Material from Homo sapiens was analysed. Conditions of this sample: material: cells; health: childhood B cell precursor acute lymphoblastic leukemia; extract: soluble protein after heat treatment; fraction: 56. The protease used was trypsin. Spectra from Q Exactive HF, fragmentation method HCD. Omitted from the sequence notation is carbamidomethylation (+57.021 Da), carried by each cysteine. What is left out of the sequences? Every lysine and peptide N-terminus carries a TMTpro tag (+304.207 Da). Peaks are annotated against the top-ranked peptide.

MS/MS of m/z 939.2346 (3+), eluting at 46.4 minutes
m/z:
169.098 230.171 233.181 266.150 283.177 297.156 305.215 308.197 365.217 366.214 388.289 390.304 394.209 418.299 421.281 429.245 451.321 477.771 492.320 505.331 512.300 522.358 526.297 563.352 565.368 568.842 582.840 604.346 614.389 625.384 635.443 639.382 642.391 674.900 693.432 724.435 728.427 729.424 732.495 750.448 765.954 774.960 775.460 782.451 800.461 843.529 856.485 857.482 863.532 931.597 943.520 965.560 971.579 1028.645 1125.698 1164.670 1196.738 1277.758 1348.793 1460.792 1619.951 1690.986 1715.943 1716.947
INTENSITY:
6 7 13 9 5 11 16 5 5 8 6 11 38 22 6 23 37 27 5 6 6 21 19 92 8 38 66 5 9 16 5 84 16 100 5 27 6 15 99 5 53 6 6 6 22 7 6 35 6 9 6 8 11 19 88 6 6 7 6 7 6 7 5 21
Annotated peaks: y1 +K (451.321), y2 +A (522.358), y3 +L (635.443), y4 +P (732.495), y6 +AQ (931.597), y7 +P (1028.645), y8 +P (1125.698), y8²⁺ (563.352), y9 +A (1196.738), b2 +SL (505.331), b3 +H (642.391), b4 +S (729.424), b4²⁺ (365.217), b5 +A (800.461), b6 +G (857.482), b6²⁺ (429.245), b7²⁺ +P (477.771), b8²⁺ +P (526.297), b9 +L (1164.670), b9²⁺ (582.840), b10 +L (1277.758), b10²⁺ (639.382), b11 +A (1348.793), b11²⁺ (674.900), b12²⁺ +V (724.435), b13²⁺ +T (774.960), b14 +A (1619.951), b15 +A (1690.986), y5-NH3 (843.529), b5-H2O (782.451), b13-H2O²⁺ (765.954), a3 (614.389), int(AP) (169.098), int(APP) (266.150), int(PAQ) (297.156), int(PPL) (308.197), int(PPAQ) (394.209), int(PPLL) (421.281), int(PPLLA) (492.320), int(PPAQPL) (604.346), tag ion (305.215), b13²⁺ M+1 (775.460)
Rank 1: SLHSAGPPLLAVTAAPPAQPLAK
Confidence in the match: near certain
Chemical formula: C117[13C]14H217N29[15N]4O34
Theoretical neutral mass: 2814.6617 Da
Share of listed intensity explained: 82%
Backbone bonds with an ion: 20 of 22
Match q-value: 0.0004
Observed mass: 2814.682 Da
Order not fixed by the main ion series: S1-L2, A18-Q19